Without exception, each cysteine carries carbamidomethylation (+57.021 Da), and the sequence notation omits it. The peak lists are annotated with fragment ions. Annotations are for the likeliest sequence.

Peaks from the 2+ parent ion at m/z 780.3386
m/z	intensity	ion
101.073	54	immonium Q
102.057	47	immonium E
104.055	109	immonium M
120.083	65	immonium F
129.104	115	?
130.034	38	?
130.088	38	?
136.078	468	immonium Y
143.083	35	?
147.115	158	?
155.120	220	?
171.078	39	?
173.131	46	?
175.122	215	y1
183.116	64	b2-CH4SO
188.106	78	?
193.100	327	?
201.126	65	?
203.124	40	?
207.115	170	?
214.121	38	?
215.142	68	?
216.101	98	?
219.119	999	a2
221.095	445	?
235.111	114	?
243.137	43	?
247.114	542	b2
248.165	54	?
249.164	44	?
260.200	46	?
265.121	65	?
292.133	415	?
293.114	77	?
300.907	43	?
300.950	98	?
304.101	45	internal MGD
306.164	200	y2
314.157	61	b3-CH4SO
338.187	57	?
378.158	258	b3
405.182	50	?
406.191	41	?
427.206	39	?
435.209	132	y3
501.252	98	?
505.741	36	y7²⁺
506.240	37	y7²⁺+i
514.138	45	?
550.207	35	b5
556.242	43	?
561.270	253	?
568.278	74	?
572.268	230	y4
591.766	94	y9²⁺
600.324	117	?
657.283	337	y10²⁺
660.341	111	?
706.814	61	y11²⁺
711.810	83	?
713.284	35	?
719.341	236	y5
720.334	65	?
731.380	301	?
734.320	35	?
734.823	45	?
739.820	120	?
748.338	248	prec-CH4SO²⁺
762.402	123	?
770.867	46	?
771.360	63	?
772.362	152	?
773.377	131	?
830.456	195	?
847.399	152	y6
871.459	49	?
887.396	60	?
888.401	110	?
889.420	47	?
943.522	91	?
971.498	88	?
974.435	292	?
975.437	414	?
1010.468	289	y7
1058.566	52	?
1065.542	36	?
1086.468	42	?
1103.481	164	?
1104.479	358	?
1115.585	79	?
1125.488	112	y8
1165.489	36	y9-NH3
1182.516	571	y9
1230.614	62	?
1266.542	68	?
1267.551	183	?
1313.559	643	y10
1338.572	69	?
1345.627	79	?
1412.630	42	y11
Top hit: M[+15.9949]VMGDYQFHEMR
Confidence in the match: 99%
Modified residues: oxidation on M1; Chemical formula: C66H98N18O20S3; Theoretical neutral mass: 1558.6367 Da; Mass error: +16.6 ppm; Bonds covered: 11 of 11; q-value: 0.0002; Source protein: Histidine--tRNA ligase (hisS, A0AAW9JWI3); Protein's organism: Carnobacterium maltaromaticum; Order not fixed by the main ion series: none
Likely co-fragmented peptide: GYAYESDGDVYYR/2 at m/z 779.34, with b2 221.10, b3 292.13, y2 338.19, y3 501.25, y4 600.32, y7 887.40, y8 974.44, y9 1103.48, y10 1266.54

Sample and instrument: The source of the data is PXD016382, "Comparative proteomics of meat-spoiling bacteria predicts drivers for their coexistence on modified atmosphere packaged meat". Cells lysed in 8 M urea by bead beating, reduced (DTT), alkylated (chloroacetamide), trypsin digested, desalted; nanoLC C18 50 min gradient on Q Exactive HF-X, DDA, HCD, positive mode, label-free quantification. Sample conditions: material: bacterial cells; medium: meat simulation medium; time: exponential growth phase. Enzyme: trypsin. The fragmentation method was HCD, and the measurements were made on Q Exactive HF-X.